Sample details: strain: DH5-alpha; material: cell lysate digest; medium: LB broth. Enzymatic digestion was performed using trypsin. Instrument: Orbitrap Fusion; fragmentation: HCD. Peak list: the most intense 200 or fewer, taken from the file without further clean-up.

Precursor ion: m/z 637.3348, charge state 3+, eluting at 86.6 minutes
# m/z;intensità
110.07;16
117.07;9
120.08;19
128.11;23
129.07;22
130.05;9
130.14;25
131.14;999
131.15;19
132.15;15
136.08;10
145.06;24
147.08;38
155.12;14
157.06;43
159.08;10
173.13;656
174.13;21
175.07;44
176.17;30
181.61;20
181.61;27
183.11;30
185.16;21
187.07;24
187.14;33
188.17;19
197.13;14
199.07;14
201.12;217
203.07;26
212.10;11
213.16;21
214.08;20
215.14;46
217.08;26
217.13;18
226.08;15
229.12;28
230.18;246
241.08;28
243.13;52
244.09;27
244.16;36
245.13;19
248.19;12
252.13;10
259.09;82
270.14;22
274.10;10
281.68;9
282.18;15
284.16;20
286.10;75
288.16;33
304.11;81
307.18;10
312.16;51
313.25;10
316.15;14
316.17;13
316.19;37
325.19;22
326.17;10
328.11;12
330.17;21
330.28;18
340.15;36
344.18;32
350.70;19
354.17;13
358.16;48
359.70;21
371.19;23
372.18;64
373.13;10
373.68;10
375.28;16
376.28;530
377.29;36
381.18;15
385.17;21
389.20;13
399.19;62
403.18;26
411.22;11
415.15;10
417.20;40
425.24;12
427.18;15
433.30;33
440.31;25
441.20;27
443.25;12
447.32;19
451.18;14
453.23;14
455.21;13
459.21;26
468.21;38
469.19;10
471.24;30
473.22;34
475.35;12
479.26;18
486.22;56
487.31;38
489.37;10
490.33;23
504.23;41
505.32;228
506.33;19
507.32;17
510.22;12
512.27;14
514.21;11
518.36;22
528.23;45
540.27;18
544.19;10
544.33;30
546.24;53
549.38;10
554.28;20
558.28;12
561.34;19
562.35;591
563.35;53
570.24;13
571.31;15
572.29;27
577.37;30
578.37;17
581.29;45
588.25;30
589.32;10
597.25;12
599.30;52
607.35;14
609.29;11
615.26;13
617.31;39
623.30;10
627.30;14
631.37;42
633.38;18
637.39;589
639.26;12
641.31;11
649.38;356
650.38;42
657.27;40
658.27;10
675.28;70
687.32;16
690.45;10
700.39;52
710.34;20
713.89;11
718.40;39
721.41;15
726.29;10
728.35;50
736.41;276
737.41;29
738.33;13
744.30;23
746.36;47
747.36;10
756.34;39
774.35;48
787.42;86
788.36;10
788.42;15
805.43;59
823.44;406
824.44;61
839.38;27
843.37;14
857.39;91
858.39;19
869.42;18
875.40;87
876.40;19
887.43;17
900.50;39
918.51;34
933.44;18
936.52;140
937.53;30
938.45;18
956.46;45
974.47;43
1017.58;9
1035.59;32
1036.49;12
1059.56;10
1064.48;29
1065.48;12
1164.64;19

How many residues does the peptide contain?
A total of 16 residues.

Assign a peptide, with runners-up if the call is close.
SLSDTLEEVLSSSGEK[TMT6plex] [99%]

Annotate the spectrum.
117.07 is int SG-CO, 130.14 is reporter ion, 131.14 is reporter ion, 131.15 is reporter ion, 132.15 is reporter ion iso1, 145.06 is int SG, 147.08 is int SS-CO, 157.06 is int SS-H2O, 159.08 is int GE-CO, 173.13 is a(2), 174.13 is a(2) iso1, 175.07 is int SS, 183.11 is b(2)-H2O, 185.16 is int VL-CO, 187.07 is int GE, 187.14 is int TL-CO, 197.13 is int TL-H2O, 199.07 is int DT-H2O, 201.12 is b(2), 203.07 is int SD, 213.16 is int VL, 215.14 is int TL, 217.08 is int DT, 229.12 is int EV, 241.08 is int EE-H2O, 243.13 is int LE, 244.16 is y(2)-H2O++, 259.09 is int EE, 270.14 is b(3)-H2O, 274.10 is int SGE, 281.68 is y(3)++, 286.10 is int SDT-H2O, 288.16 is b(3), 304.11 is int SDT, 312.16 is int DTL-H2O, 316.15 is int LSD, 316.19 is y(4)-H2O++, 325.19 is y(4)++, 326.17 is int TLE-H2O, 330.17 is int DTL, 340.15 is int EEV-H2O, 344.18 is int TLE, 354.17 is int LEE-H2O, 358.16 is int EEV, 359.70 is y(5)-H2O++, 372.18 is int LEE, 376.28 is y(1), 377.29 is y(1) iso1, 385.17 is b(4)-H2O, 403.18 is b(4), 417.20 is int LSDT, 459.21 is int DTLE, 471.24 is int LEEV, 473.22 is int TLEE, 486.22 is b(5)-H2O, 487.31 is y(2)-H2O, 504.23 is b(5), 505.32 is y(2), 506.33 is y(2) iso1, 544.33 is y(3)-H2O, 562.35 is y(3), 563.35 is y(3) iso1, 589.32 is a(6), 599.30 is b(6)-H2O, 617.31 is b(6), 631.37 is y(4)-H2O, 649.38 is y(4), 650.38 is y(4) iso1, 718.40 is y(5)-H2O, 728.35 is b(7)-H2O, 736.41 is y(5), 737.41 is y(5) iso1, 746.36 is b(7), 747.36 is b(7) iso1, 805.43 is y(6)-H2O, 823.44 is y(6), 824.44 is y(6) iso1, 857.39 is b(8)-H2O, 858.39 is b(8)-H2O iso1, 875.40 is b(8), 876.40 is b(8) iso1, 918.51 is y(7)-H2O, 936.52 is y(7), 937.53 is y(7) iso1, 956.46 is b(9)-H2O, 974.47 is b(9), 1017.58 is y(8)-H2O, 1035.59 is y(8), 1164.64 is y(9)

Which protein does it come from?
Uncharacterized protein YqjD (yqjD, P64583), residues 16 to 31.

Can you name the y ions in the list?
y1, y2, y3, y4, y5, y6, y7, y8 and y9.

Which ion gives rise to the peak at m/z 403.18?
m/z 403.18 represents b(4), namely the first 4 residues (SLSD), charge 1+.

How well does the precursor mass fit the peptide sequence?
Error in ppm: +5.0 (calculated m/z 637.3316).